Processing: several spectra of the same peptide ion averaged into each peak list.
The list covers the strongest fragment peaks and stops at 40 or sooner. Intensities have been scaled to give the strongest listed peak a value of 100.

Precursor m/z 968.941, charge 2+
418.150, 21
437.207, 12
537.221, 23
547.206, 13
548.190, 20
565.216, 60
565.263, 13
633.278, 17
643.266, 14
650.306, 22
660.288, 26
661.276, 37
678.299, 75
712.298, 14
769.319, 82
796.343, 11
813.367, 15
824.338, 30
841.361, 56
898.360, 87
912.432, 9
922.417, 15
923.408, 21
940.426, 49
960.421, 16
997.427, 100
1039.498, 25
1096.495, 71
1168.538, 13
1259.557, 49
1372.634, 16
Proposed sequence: SSENFLYVVEGM[Oxidation]QFDR
P(correct): 0.99
Also possible: none close
Modifications: oxidation on M12; Chemical formula: C85H125N21O29S; Calculated monoisotopic mass: 1935.8673 Da; Stretches of unproven order: S1-N4, F14-R16
Assigned peaks:
y3 437.207
y4 565.263
y5 712.298
y6 769.319
y7 898.360
y8 997.427
y9 1096.495
y10 1259.557
b4 418.150
b5 565.216
b6 678.299
b7 841.361
b8 940.426
b9 1039.498
b10 1168.538
b5-H2O 547.206
b5-NH3 548.190
b6-H2O 660.288
b6-NH3 661.276
b7-NH3 824.338
b8-H2O 922.417
b8-NH3 923.408
a5 537.221
a6 650.306
a7 813.367
a8 912.432
prec-NH3^2+ 960.421

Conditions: The sample analysed here came from Zea mays. Fragmented using CID.